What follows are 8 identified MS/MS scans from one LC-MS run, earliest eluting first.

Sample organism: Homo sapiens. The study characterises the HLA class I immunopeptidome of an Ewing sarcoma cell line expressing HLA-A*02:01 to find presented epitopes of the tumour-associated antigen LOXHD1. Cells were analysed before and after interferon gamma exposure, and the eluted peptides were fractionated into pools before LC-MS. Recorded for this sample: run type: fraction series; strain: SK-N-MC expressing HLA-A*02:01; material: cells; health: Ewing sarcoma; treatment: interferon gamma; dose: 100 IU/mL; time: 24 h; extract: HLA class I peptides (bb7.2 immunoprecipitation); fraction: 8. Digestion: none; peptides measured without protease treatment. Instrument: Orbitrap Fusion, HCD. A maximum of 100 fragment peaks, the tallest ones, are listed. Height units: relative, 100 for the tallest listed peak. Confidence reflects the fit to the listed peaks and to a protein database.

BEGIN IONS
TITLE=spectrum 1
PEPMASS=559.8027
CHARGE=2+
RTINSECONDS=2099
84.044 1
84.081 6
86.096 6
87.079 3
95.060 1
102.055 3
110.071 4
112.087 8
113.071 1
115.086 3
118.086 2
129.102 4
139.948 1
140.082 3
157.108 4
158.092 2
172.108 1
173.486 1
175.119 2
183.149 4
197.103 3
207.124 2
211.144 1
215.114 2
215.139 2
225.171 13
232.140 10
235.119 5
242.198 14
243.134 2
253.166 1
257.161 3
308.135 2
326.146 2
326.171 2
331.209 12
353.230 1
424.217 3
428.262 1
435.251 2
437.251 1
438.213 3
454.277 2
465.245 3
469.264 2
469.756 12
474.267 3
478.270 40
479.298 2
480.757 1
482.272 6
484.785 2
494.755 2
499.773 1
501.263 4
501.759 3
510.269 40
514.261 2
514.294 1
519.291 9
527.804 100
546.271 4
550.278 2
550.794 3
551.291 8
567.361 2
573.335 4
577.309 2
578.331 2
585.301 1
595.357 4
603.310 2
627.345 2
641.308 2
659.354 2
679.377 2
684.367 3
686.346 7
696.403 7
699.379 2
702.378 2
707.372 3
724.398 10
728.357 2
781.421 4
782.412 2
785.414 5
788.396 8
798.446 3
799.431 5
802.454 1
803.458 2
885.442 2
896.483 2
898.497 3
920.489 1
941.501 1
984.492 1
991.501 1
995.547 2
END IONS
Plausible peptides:
#1 RIM(ox)ELEGRV (high)
Theoretical neutral mass: 1117.5914 Da; Mass error: -0.5 ppm; Species: Homo sapiens
Labelled peaks: 84.044 [E-H2O immonium], 86.096 [L/I immonium], 102.055 [E immonium], 112.087 [R-NH3 immonium], 118.086 [y1], 242.198 [a2], 253.166 [b2-NH3], 257.161 [y2-NH3], 331.209 [y3], 353.230 [b3-CH4SO], 482.272 [b4-CH4SO], 501.263 [b8++], 527.804 [prec-CH4SO++], 546.271 [b4], 550.794 [prec-H2O++], 551.291 [prec-NH3++], 573.335 [y5], 595.357 [b5-CH4SO], 659.354 [b5], 684.367 [y6-H2O], 702.378 [y6], 724.398 [b6-CH4SO], 781.421 [b7-CH4SO], 785.414 [y7-CH4SO], 788.396 [b6], 898.497 [y8-CH4SO], 984.492 [b8-NH3]

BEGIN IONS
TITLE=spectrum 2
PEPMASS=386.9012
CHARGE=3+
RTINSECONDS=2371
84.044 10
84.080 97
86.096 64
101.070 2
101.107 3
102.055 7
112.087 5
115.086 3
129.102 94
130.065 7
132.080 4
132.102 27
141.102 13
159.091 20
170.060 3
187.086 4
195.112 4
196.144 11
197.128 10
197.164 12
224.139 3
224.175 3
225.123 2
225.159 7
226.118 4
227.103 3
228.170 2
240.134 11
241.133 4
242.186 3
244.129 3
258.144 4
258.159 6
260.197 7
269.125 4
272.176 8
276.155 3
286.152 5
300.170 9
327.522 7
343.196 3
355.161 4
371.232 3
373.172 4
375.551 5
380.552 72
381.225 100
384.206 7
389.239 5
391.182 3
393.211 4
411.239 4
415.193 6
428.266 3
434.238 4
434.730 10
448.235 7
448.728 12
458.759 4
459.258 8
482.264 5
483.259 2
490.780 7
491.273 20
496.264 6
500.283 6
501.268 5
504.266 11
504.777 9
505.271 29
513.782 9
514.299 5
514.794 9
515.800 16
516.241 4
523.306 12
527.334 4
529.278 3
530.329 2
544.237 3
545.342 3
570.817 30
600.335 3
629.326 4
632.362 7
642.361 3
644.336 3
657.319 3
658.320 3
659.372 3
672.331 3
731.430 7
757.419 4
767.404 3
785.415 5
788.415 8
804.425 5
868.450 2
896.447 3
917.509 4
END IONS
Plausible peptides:
#1 KLWVKDEKL (high)
Theoretical neutral mass: 1157.6808 Da; Mass error: +0.8 ppm; Species: Homo sapiens
Labelled peaks: 84.044 [E-H2O immonium], 84.080 [K-NH3 immonium], 86.096 [L/I immonium], 101.107 [a1], 102.055 [E immonium], 132.102 [y1], 159.091 [W immonium], 224.175 [b2-H2O], 225.159 [b2-NH3], 242.186 [b2], 260.197 [y2], 343.196 [int. VKD], 355.161 [int. KDE-H2O], 371.232 [y3-H2O], 373.172 [int. KDE], 381.225 [prec-NH3+++], 389.239 [y3], 411.239 [b3-NH3], 428.266 [b3], 459.258 [y7++], 501.268 [int. KDEK], 504.266 [y4], 514.299 [b8++], 515.800 [y8++], 527.334 [b4], 529.278 [int. WVKD], 632.362 [y5], 731.430 [y6], 917.509 [y7]

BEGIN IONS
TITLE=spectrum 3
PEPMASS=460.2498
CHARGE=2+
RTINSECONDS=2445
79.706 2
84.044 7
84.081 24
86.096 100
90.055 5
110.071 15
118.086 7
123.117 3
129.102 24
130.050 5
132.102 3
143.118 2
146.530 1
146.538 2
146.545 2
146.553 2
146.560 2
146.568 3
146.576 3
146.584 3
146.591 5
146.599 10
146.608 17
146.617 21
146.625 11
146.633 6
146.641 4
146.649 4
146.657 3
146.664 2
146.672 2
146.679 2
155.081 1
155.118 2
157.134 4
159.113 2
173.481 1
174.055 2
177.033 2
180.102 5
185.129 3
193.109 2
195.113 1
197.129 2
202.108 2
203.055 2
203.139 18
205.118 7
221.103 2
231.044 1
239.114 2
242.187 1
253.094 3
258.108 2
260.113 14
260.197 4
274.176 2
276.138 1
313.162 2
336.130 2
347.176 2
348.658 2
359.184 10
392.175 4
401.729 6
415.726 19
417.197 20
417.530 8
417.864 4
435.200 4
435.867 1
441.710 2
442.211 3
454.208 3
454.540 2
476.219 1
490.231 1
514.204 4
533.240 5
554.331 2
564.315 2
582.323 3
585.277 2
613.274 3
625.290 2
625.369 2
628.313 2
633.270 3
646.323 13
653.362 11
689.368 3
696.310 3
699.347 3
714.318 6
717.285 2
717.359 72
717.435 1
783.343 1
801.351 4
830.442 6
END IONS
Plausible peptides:
#1 KM(ox)AEGLALA (high)
Theoretical neutral mass: 918.4845 Da; Mass error: +0.6 ppm; Species: Homo sapiens
Labelled peaks: 84.044 [E-H2O immonium], 84.081 [K-NH3 immonium], 86.096 [L/I immonium], 90.055 [y1], 185.129 [y2-H2O], 203.139 [y2], 258.108 [int. AEG], 274.176 [y3], 276.138 [b2], 347.176 [b3], 359.184 [b7++], 415.726 [b8++], 476.219 [b4], 533.240 [b5], 582.323 [b6-CH4SO], 628.313 [b6-H2O], 646.323 [b6], 653.362 [b7-CH4SO], 689.368 [a7], 699.347 [b7-H2O], 717.359 [b7], 830.442 [b8]

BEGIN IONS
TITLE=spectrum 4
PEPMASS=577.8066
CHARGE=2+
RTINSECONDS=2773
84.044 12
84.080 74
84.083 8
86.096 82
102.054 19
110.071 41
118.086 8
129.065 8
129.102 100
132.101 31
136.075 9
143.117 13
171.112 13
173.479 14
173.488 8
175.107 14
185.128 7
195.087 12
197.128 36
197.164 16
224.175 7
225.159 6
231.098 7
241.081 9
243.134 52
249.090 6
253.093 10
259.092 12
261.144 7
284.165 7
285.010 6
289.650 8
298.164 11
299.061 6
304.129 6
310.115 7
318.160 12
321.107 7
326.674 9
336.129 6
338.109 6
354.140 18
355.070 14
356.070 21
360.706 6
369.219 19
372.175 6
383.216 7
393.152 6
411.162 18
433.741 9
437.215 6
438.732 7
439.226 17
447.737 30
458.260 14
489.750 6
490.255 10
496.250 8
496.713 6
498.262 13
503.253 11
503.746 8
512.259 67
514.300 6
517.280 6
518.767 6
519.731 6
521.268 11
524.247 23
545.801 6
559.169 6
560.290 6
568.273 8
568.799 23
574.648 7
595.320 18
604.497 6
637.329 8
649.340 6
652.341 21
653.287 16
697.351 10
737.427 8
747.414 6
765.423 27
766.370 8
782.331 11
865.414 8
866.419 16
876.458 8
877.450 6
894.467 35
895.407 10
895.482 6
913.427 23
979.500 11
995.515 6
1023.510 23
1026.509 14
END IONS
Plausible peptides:
#1 KLTDHGLEEI (high)
Theoretical neutral mass: 1153.5979 Da; Mass error: +0.6 ppm; Species: Homo sapiens
Labelled peaks: 84.044 [E-H2O immonium], 84.080 [K-NH3 immonium], 86.096 [L/I immonium], 102.054 [E immonium], 110.071 [H immonium], 132.101 [y1], 143.117 [int. GL-CO], 171.112 [int. GL], 195.087 [int. HG], 224.175 [b2-H2O], 225.159 [b2-NH3], 231.098 [int. EE-CO], 241.081 [int. EE-H2O], 243.134 [y2-H2O], 253.093 [int. DH], 259.092 [int. EE], 261.144 [y2], 289.650 [b5-NH3++], 298.164 [b5++], 310.115 [int. DHG], 318.160 [b6-NH3++], 326.674 [b6++], 336.129 [int. TDH-H2O], 354.140 [int. TDH], 372.175 [y3-H2O], 383.216 [b7++], 411.162 [int. TDHG], 437.215 [int. HGLE], 438.732 [b8-H2O++], 439.226 [b8-NH3++], 447.737 [b8++], 458.260 [b4], 503.253 [b9-H2O++], 503.746 [b9-NH3++], 512.259 [b9++], 560.290 [y5], 568.799 [prec-H2O++], 595.320 [b5], 652.341 [b6], 697.351 [y6], 737.427 [a7], 747.414 [b7-H2O], 765.423 [b7], 876.458 [b8-H2O], 894.467 [b8], 895.407 [y8-H2O], 913.427 [y8], 995.515 [a9], 1023.510 [b9], 1026.509 [y9]

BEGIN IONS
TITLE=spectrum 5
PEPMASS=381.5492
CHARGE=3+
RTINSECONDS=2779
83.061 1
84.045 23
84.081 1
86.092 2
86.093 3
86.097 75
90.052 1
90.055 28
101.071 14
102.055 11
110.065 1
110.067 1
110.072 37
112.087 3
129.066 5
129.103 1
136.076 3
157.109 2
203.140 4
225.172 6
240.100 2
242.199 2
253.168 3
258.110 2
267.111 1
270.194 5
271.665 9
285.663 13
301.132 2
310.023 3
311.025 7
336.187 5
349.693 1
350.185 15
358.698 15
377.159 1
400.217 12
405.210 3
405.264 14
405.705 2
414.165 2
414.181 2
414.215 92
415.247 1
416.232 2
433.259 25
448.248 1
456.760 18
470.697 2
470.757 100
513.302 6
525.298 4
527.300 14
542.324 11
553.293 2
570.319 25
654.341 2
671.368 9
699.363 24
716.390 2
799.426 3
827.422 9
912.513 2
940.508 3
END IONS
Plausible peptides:
#1 RLYHEQLLA (high)
Theoretical neutral mass: 1141.6244 Da; Mass error: +1.2 ppm; Species: Homo sapiens
Labelled peaks: 84.045 [E-H2O immonium], 86.097 [L/I immonium], 90.055 [y1], 101.071 [Q immonium], 102.055 [E immonium], 110.072 [H immonium], 112.087 [R-NH3 immonium], 136.076 [Y immonium], 203.140 [y2], 240.100 [int. EQ-H2O], 242.199 [a2], 253.168 [b2-NH3], 258.110 [int. EQ], 267.111 [int. HE], 270.194 [b2], 285.663 [b4++], 301.132 [int. YH], 350.185 [b5++], 405.210 [b6-H2O++], 405.264 [a3], 405.705 [b6-NH3++], 414.215 [b6++], 415.247 [b3-H2O], 416.232 [b3-NH3], 433.259 [b3], 470.757 [b7++], 527.300 [b8++], 542.324 [a4], 553.293 [b4-NH3], 570.319 [b4], 671.368 [a5], 699.363 [b5], 799.426 [a6], 827.422 [b6], 912.513 [a7], 940.508 [b7]

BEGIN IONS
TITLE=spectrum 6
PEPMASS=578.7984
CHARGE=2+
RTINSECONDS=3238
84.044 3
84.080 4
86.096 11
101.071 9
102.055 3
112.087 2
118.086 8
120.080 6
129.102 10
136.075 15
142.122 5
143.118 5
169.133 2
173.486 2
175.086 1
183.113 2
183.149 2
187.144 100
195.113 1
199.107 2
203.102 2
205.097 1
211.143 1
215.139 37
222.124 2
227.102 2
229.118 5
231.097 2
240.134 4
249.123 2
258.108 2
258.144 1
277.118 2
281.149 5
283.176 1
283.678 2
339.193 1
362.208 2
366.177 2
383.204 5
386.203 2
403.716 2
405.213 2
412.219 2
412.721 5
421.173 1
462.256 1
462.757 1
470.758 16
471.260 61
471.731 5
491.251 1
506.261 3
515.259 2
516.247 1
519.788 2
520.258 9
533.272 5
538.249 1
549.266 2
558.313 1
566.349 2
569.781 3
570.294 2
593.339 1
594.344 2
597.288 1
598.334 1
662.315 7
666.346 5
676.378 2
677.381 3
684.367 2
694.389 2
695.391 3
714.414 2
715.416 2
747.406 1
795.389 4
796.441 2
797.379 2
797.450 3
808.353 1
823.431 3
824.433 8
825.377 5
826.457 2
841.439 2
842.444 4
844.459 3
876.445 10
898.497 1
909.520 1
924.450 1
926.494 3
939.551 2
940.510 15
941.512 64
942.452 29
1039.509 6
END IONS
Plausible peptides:
#1 TIFEKQEYV (high)
Theoretical neutral mass: 1155.5812 Da; Mass error: +0.9 ppm; Species: Homo sapiens
Labelled peaks: 84.044 [E-H2O immonium], 84.080 [K-NH3 immonium], 86.096 [L/I immonium], 101.071 [Q immonium], 102.055 [E immonium], 118.086 [y1], 120.080 [F immonium], 136.075 [Y immonium], 187.144 [a2], 215.139 [b2], 240.134 [int. EK-H2O], 249.123 [int. FE-CO], 258.108 [int. QE], 258.144 [int. EK], 277.118 [int. FE], 281.149 [y2], 362.208 [b3], 386.203 [int. EKQ], 405.213 [int. FEK], 421.173 [int. QEY], 471.731 [y7++], 491.251 [b4], 520.258 [b8++], 533.272 [int. FEKQ], 538.249 [y4], 549.266 [int. KQEY], 666.346 [y5], 747.406 [b6], 795.389 [y6], 876.445 [b7], 924.450 [y7-H2O], 942.452 [y7], 1039.509 [b8]
Likely also present: TLPERPLTEV (2+), giving 558.313 [y5], 694.389 [b6], 714.414 [y6], 940.510 [y8]

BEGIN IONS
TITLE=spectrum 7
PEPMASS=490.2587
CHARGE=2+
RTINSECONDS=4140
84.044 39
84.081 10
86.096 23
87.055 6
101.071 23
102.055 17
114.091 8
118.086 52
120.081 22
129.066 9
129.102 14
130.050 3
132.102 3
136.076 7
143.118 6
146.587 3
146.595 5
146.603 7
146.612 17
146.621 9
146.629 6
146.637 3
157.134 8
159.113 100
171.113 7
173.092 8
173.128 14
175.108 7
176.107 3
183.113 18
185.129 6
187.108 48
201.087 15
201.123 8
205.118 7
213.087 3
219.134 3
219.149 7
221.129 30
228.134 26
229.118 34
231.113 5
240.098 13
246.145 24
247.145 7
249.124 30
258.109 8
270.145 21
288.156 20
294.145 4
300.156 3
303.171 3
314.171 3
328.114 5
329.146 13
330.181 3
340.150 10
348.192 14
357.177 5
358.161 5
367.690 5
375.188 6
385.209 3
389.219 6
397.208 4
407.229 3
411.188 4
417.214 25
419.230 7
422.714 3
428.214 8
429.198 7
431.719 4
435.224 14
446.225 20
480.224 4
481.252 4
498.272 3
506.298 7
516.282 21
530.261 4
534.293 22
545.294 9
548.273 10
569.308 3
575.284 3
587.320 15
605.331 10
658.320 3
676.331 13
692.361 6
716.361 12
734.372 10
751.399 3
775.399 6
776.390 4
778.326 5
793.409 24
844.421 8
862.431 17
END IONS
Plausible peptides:
#1 SVTFVAEQV (high)
Theoretical neutral mass: 978.5022 Da; Mass error: +0.6 ppm; Species: Homo sapiens
Labelled peaks: 84.044 [E-H2O immonium], 101.071 [Q immonium], 102.055 [E immonium], 118.086 [y1], 120.081 [F immonium], 143.118 [int. VA-CO], 159.113 [a2], 171.113 [int. VA], 173.092 [int. AE-CO], 173.128 [int. VT-CO], 183.113 [int. VT-H2O], 187.108 [b2], 201.087 [int. AE], 201.123 [int. VT], 219.149 [int. FV-CO], 221.129 [int. TF-CO], 228.134 [y2-H2O], 229.118 [y2-NH3], 231.113 [int. TF-H2O], 240.098 [int. EQ-H2O], 246.145 [y2], 247.145 [int. FV], 249.124 [int. TF], 258.109 [int. EQ], 270.145 [b3-H2O], 288.156 [b3], 300.156 [int. VAE], 329.146 [int. AEQ], 330.181 [int. VTF-H2O], 348.192 [int. VTF], 357.177 [y3-H2O], 358.161 [y3-NH3], 375.188 [y3], 407.229 [a4], 417.214 [b4-H2O], 419.230 [int. TFVA], 428.214 [y4-H2O], 429.198 [y4-NH3], 435.224 [b4], 446.225 [y4], 481.252 [prec-H2O++], 506.298 [a5], 516.282 [b5-H2O], 534.293 [b5], 545.294 [y5], 587.320 [b6-H2O], 605.331 [b6], 692.361 [y6], 716.361 [b7-H2O], 734.372 [b7], 775.399 [y7-H2O], 776.390 [y7-NH3], 793.409 [y7], 844.421 [b8-H2O], 862.431 [b8]

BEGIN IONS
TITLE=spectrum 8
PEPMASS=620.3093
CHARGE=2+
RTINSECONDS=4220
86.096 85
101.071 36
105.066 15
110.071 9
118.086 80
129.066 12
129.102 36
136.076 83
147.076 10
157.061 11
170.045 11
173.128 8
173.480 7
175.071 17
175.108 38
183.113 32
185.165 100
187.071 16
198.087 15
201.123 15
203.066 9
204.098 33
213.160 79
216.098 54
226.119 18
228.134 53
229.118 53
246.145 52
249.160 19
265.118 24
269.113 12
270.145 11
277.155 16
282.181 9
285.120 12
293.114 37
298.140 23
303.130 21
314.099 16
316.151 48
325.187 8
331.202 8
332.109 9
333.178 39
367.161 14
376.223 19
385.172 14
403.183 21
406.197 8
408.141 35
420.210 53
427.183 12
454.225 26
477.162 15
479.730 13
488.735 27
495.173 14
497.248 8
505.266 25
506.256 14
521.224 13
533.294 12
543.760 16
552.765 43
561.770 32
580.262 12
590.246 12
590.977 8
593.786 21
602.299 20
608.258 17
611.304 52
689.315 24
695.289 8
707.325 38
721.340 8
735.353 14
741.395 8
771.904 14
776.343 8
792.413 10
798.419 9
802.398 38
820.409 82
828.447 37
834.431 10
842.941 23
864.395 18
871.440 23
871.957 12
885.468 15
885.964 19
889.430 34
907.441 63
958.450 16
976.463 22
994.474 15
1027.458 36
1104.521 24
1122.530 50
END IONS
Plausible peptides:
#1 VLYEDSLSSQV (high)
Theoretical neutral mass: 1238.6030 Da; Mass error: +0.8 ppm; Species: Homo sapiens
Labelled peaks: 86.096 [L/I immonium], 101.071 [Q immonium], 118.086 [y1], 136.076 [Y immonium], 147.076 [int. SS-CO], 157.061 [int. SS-H2O], 173.128 [int. SL-CO], 175.071 [int. SS], 183.113 [int. SL-H2O], 185.165 [a2], 198.087 [int. SQ-H2O], 201.123 [int. SL], 203.066 [int. DS], 213.160 [b2], 216.098 [int. SQ], 228.134 [y2-H2O], 229.118 [y2-NH3], 246.145 [y2], 249.160 [int. LY-CO], 265.118 [int. YE-CO], 277.155 [int. LY], 285.120 [int. SSQ-H2O], 293.114 [int. YE], 303.130 [int. SSQ], 314.099 [int. EDS-H2O], 316.151 [y3-NH3], 332.109 [int. EDS], 333.178 [y3], 376.223 [b3], 403.183 [y4-NH3], 406.197 [int. LYE], 408.141 [int. YED], 420.210 [y4], 495.173 [int. YEDS], 505.266 [b4], 521.224 [int. LYED], 533.294 [y5], 611.304 [prec-H2O++], 689.315 [b6-H2O], 707.325 [b6], 735.353 [y7], 792.413 [a7], 802.398 [b7-H2O], 820.409 [b7], 864.395 [y8], 889.430 [b8-H2O], 907.441 [b8], 976.463 [b9-H2O], 994.474 [b9], 1027.458 [y9], 1104.521 [b10-H2O], 1122.530 [b10]